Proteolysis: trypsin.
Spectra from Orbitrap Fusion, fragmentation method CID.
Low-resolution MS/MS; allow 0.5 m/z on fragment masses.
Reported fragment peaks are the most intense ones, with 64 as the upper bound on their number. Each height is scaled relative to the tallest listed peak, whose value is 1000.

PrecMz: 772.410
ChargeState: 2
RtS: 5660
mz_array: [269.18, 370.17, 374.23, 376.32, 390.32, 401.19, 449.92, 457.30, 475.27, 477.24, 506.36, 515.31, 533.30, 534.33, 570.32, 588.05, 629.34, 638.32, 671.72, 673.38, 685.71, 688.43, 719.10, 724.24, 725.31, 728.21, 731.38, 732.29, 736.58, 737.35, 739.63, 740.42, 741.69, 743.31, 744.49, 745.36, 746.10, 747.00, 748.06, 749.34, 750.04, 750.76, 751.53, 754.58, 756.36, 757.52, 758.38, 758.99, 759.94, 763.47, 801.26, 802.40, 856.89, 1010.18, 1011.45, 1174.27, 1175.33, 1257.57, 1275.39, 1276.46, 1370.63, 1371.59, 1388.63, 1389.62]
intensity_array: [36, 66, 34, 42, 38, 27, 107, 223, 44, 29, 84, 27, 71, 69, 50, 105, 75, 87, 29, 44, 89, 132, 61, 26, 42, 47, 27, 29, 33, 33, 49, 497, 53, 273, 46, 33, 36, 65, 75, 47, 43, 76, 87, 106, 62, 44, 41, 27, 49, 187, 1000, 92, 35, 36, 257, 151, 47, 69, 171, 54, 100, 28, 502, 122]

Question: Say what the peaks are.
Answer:
269.18  y2
370.17  y3
457.30  y8++
477.24  b2
515.31  y4-H2O
533.30  y4
688.43  b5
725.31  y6-H2O
743.31  y6
744.49  y6 isotope
763.47  parent-H2O++
801.26  b6
802.40  b6 isotope
1011.45  b8
1174.27  b9
1175.33  b9 isotope
1257.57  b10-H2O
1275.39  b10
1276.46  b10 isotope
1370.63  b11-H2O
1371.59  b11-H2O isotope
1388.63  b11
1389.62  b11 isotope

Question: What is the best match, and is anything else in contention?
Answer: (tmt)-C(cam)SGPGLPLYTLH (prob. 0.99)

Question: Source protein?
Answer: Dipeptidyl peptidase 4 (DPP4, P27487), residues 472 to 483.

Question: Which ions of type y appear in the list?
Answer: y2, y3, y4, y6 and y8.

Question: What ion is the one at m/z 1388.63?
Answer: mz=1388.63; ion=b11; description=the first 11 residues (CSGPGLPLYTL), charge 1+